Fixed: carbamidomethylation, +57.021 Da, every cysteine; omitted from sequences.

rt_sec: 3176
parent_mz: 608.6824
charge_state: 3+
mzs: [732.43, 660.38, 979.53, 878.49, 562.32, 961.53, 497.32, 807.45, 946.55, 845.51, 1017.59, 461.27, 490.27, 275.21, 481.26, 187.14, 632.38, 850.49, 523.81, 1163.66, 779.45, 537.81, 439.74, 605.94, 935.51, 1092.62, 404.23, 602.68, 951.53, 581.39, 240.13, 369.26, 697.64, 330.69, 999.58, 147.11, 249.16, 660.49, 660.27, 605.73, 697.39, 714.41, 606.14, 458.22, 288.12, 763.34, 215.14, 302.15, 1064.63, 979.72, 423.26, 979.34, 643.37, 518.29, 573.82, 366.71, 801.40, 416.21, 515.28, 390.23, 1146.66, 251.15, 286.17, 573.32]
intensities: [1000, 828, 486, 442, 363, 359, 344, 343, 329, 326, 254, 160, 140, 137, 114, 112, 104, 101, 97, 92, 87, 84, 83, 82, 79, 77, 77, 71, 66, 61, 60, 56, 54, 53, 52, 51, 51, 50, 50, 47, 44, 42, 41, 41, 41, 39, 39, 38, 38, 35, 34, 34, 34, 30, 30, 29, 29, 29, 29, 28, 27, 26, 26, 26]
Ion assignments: y7 = 732.43, b5 = 660.38, b8 = 979.53, b7 = 878.49, y5 = 562.32, b8-18 = 961.53, b4 = 497.32, b6 = 807.45, y9 = 946.55, y8 = 845.51, y10 = 1017.59, y4 = 461.27, b8^2+ = 490.27, y2 = 275.21, b8-18^2+ = 481.26, int. TI-28 = 187.14, a5 = 632.38, a7 = 850.49, b10 = 1163.66, a6 = 779.45, b9-18^2+ = 537.81, b7^2+ = 439.74, b9 = 1092.62, b6^2+ = 404.23, parent-18^3+ = 602.68, a8 = 951.53, b3 = 369.26, b5^2+ = 330.69, y10-18 = 999.58, y1 = 147.11, b4^2+ = 249.16, y7-18 = 714.41, int. TGE = 288.12, int. TI = 215.14, a9 = 1064.63, y8^2+ = 423.26, y6-18 = 643.37, b10-17^2+ = 573.82, y7^2+ = 366.71, int. TGEK = 416.21, y11-18 = 1146.66, int. ATI = 286.17, b10-18^2+ = 573.32
Best hit: RVIQYFATIAVTGEKK - 99%
PTMs: none
Precursor mass error: -2.8 ppm
Protein's organism: Mus musculus
Neutral mass: 1823.025 Da

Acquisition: Origin (species): Mus musculus. The study asks whether the muscle-specific E3 ubiquitin ligase MuRF1 is required for muscle wasting caused by pancreatic cancer. Wild-type and MuRF1 knockout mice received orthotopic KPC pancreatic tumor cells or saline (sham), and tibialis anterior muscles were collected over tumor progression. This dataset covers the ubiquitinome, measured on pooled muscle samples per group. Tibialis anterior muscles pooled per group (3-6 mice), proteins extracted and trypsin digested, diGly (K-ε-GG) peptides enriched with the PTMScan Ubiquitin Remnant Motif kit, LC-MS/MS on Orbitrap Fusion Lumos. Experimental condition: material: tibialis anterior muscle (pooled); extract: diGly (K-ε-GG) ubiquitin remnant peptide enrichment. Digestion enzyme: trypsin. Precursors were fragmented using HCD; instrument: Orbitrap Fusion Lumos.